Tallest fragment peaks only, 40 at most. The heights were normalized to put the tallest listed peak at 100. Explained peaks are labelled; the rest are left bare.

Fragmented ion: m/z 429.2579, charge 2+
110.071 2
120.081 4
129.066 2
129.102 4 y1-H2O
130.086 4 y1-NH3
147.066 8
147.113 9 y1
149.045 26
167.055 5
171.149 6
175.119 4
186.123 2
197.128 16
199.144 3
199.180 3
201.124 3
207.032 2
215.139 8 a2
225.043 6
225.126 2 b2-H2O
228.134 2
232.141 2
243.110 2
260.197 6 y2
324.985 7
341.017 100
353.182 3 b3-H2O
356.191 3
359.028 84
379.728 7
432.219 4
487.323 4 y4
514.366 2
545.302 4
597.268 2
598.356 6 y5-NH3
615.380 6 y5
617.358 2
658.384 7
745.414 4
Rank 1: EIQNLIK [0.80]

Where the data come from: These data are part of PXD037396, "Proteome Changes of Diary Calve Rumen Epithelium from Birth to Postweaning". organism=Bos taurus. Protease used: trypsin. Recorded with HCD fragmentation (instrument: Q Exactive HF).